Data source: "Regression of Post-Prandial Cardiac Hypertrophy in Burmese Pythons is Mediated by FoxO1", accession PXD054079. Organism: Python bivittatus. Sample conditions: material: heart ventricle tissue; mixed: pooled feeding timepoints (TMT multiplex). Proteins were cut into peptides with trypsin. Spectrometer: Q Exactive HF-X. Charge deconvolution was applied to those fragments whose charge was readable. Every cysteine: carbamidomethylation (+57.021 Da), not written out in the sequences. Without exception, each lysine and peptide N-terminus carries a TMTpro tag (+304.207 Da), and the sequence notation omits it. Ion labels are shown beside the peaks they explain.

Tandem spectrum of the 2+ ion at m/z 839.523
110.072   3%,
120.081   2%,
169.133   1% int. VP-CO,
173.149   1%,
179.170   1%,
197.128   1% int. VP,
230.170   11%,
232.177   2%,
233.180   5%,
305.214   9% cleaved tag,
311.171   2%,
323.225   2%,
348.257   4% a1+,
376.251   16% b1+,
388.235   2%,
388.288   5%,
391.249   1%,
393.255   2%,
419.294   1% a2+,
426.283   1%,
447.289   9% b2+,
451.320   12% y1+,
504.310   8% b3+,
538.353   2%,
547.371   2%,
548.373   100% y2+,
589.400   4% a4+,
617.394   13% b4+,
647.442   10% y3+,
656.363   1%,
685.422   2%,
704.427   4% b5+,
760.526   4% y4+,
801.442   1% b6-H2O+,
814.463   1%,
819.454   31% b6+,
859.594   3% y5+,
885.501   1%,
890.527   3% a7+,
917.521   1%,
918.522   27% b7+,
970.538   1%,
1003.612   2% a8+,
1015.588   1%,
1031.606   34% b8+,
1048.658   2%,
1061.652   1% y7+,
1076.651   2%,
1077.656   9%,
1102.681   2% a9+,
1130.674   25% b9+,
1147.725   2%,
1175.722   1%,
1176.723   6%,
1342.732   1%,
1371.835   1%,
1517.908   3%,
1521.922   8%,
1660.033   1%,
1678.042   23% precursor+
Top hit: AAGLSDVLVPK
Probability: 99%
PTMs: only the fixed ones
Monoisotopic mass: 1677.0322 Da
Bonds covered: 10 of 10
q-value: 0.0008
Protein's organism: Python bivittatus
Stretches of unproven order: none